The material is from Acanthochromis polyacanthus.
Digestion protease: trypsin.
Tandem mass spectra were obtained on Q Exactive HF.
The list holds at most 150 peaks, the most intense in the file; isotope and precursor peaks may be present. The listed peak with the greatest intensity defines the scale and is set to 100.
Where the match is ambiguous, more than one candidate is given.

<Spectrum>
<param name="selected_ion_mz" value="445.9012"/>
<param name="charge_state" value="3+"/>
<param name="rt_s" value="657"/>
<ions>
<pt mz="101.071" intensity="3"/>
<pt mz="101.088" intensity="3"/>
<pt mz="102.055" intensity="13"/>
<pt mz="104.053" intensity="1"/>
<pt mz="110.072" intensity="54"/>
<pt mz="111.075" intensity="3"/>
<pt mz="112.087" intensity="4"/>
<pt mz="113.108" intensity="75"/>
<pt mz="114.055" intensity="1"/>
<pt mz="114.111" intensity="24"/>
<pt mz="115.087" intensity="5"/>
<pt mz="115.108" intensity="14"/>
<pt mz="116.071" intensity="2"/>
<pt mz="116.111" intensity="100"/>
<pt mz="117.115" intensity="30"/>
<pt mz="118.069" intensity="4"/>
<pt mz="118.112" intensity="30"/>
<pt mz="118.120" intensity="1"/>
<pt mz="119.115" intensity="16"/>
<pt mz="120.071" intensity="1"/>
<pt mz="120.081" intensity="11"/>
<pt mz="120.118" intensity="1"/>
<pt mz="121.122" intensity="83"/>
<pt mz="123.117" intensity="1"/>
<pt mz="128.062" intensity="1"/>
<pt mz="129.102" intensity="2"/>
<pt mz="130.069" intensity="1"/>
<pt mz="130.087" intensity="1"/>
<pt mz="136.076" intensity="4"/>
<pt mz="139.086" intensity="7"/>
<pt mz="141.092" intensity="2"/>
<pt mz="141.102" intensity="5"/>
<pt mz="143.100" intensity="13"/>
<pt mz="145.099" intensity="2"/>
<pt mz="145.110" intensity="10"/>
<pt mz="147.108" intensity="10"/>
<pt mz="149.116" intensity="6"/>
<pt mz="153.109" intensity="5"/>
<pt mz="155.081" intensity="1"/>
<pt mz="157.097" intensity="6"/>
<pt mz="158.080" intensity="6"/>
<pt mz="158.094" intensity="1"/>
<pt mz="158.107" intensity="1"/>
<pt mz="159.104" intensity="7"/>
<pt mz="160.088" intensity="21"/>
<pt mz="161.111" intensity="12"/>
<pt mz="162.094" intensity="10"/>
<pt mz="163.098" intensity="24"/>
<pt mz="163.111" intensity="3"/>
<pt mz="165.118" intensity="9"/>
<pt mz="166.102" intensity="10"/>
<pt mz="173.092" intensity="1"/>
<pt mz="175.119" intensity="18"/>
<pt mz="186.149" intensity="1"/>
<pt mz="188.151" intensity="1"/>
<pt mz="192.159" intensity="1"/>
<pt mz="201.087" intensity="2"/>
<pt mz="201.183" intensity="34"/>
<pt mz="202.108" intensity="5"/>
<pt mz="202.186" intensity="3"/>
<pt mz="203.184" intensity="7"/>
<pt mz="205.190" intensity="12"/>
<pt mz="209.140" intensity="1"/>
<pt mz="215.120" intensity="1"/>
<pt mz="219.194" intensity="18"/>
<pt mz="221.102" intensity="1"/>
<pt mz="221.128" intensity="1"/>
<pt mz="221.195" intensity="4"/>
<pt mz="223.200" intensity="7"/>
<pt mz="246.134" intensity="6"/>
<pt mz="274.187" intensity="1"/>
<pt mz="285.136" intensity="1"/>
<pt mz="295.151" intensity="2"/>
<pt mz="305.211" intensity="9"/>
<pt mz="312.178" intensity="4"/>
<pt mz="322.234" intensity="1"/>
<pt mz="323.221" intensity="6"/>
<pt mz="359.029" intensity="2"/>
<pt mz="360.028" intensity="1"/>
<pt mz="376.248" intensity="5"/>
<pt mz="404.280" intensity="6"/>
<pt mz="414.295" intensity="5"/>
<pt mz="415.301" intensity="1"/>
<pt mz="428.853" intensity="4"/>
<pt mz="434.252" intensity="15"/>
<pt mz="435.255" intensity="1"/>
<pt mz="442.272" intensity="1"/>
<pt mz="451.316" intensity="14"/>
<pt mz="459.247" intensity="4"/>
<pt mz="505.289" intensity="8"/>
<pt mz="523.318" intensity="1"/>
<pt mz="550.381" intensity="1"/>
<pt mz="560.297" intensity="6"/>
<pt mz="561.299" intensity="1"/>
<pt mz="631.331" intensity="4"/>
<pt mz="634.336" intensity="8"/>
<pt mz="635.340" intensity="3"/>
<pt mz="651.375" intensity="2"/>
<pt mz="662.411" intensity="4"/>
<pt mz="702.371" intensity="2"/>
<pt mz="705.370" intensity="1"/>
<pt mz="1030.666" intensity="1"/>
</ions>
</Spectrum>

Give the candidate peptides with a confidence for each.
(itraq8)-EAEAATFHR (99%)

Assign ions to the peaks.
175.119: y1+; 312.178: y2+; 459.247: y3+; 560.297: y4+; 631.331: y5+; 702.371: y6+; 434.252: b1+; 505.289: b2+; 634.336: b3+; 705.370: b4+; 158.094: y1-NH3+; 295.151: y2-NH3+; 102.055: immonium E; 110.072: immonium H; 112.087: immonium R-NH3; 305.211: tag ion; 113.108: tag reporter; 114.111: tag reporter; 115.108: tag reporter; 116.111: tag reporter; 117.115: tag reporter; 118.112: tag reporter; 118.120: tag reporter; 119.115: tag reporter; 120.118: tag reporter; 121.122: tag reporter; 111.075: immonium H isotope; 435.255: b1+ isotope; 561.299: y4+ isotope; 635.340: b3+ isotope

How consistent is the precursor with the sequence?
Calculated m/z: 445.9035; error: -5.1 ppm.